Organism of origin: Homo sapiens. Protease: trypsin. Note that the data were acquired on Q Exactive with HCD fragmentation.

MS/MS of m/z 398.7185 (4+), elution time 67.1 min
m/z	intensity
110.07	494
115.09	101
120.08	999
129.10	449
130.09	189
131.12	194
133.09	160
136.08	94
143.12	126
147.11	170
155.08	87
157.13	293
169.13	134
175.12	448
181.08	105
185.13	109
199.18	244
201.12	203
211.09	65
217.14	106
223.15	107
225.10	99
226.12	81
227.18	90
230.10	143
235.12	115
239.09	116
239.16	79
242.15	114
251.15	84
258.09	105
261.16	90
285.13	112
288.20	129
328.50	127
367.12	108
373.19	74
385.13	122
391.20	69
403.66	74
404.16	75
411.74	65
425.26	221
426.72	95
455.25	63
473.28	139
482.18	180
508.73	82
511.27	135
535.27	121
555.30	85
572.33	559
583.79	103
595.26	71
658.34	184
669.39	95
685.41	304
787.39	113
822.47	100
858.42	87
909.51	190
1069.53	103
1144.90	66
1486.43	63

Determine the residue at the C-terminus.
Arginine, symbol R.

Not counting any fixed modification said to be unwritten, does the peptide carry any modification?
The answer is yes: carbamidomethylation on C6.

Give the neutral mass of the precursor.
That works out to 1590.845 Da: (m/z − 1.00728) × 4.

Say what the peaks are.
* 110.07 = Imm-H
* 120.08 = Imm-F
* 157.13 = internal-AL-CO
* 175.12 = y1
* 185.13 = internal-AL
* 223.15 = internal-HI-CO
* 225.10 = internal-SH
* 230.10 = internal-PC(+57.02)-CO
* 242.15 = b2
* 251.15 = internal-HI
* 258.09 = internal-PC(+57.02)
* 285.13 = internal-FH
* 288.20 = y2
* 367.12 = internal-C(+57.02)SH-H2O
* 385.13 = internal-C(+57.02)SH
* 411.74 = y6^2+
* 425.26 = y3
* 482.18 = internal-PC(+57.02)SH
* 535.27 = y8^2+
* 555.30 = y4-NH3
* 572.33 = y4
* 583.79 = y9^2+
* 595.26 = internal-PC(+57.02)SHI
* 685.41 = y5
* 822.47 = y6
* 909.51 = y7
* 1069.53 = y8

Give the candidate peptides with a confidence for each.
  LQALPC(+57.02)SHIFHLR (0.99)

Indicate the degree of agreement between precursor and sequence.
By calculation the m/z is 398.7186, which means an error of -0.3 ppm.

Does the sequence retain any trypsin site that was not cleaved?
None present.

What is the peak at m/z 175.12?
The peak at m/z 175.12 is the ion y1, which here means the last residue (R), charge 1+.

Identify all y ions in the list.
y1, y2, y3, y4, y5, y6, y7, y8 and y9.